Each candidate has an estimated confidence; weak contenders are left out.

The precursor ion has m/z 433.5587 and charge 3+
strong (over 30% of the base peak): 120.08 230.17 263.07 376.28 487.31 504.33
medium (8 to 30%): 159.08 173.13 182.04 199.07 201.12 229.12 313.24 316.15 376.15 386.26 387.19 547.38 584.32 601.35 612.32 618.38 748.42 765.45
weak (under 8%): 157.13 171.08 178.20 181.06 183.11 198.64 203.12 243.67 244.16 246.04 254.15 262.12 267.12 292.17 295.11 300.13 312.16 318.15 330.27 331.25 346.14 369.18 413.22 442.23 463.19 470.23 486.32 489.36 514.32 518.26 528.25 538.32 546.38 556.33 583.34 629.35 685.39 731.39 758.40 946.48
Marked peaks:
376.28 → y1 +K(tmt)
504.33 → y2 +Q
618.38 → y3 +N
765.45 → y4 +F
159.08 → b2 +AS
387.19 → b4 +LD
486.32 → y2-18
487.31 → y2-17
244.16 → y2-17^2+
601.35 → y3-17
748.42 → y4-17
254.15 → b3-18
369.18 → b4-18
470.23 → b5-64
173.13 → internal SL-28
183.11 → internal SL-18
201.12 → internal SL
229.12 → internal LD
262.12 → internal FN
263.07 → internal DM(ox)
267.12 → internal M(ox)F-28
295.11 → internal M(ox)F
316.15 → internal SLD
376.15 → internal LDM(ox)
463.19 → internal SLDM(ox)
120.08 → imm(F)
230.17 → tag ion
Match: ASLDM(ox)FNQK(tmt) (0.99)
Modifications: oxidation on M5 and a TMT 6/10/11-plex tag on K9
Calculated mass: 1297.6539 Da
Explained intensity: 72%
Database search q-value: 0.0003
Protein: Hydroxymethylglutaryl-CoA synthase, mitochondrial (Hmgcs2, P54869)
Organism: Mus musculus
Neutral mass: 1297.654 Da
Order taken from the database: A1-S2, L3-D4

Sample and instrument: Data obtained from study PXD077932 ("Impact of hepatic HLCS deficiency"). The sample analysed here came from Mus musculus. Conditions of this sample: run type: fraction series; material: liver; genotype: Hlcs floxed; time: 24 h fasted; tmt mix: eGFP-injected control and iCre-injected Hlcs liver knockout; fraction: 19. Digestion was done with trypsin. Fragmentation: HCD; instrument: Orbitrap Fusion Lumos.